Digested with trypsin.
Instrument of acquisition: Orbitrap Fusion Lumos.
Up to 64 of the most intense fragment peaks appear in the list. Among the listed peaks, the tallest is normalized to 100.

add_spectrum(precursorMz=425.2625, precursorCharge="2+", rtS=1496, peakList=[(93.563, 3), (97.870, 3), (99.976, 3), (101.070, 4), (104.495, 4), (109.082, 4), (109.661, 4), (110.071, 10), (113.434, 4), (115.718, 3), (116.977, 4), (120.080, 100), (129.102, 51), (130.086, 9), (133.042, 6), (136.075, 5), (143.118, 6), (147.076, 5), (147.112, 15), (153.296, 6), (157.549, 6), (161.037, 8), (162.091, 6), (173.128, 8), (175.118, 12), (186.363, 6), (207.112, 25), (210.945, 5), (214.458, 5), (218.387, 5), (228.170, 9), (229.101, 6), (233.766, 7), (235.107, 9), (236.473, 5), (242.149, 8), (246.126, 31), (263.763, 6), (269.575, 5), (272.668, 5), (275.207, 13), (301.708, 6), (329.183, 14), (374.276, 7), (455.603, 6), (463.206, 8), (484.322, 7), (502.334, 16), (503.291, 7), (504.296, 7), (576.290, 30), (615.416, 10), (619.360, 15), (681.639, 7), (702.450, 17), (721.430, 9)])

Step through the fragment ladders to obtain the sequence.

The precursor m/z of 425.2625 at charge 2+ translates to a neutral mass of 848.510 Da.

y ladder (C-terminus first), start = water + proton (19.018):
y1 147.112: +128.094 = K
y2 275.207: +128.095 = K
y3 374.276: +99.069 = V
y4 502.334: +128.058 = Q
y5 615.416: +113.082 = L/I
y6 702.450: +87.034 = S
End of the y ladder to MH+: 147.07 = F

Matched peptide: FSIQVKK. Calculated mass: 848.512 Da. The steps do not tell L from I, so the letters chosen there are not shown by the ladders.

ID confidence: very high
Fragment ions: 101.070 (immonium Q) | 120.080 (immonium F) | 129.102 (y1-H2O) | 130.086 (y1-NH3) | 147.112 (y1) | 207.112 (a2) | 235.107 (b2) | 275.207 (y2) | 329.183 (int. SIQ) | 374.276 (y3) | 484.322 (y4-H2O) | 502.334 (y4) | 615.416 (y5) | 702.450 (y6)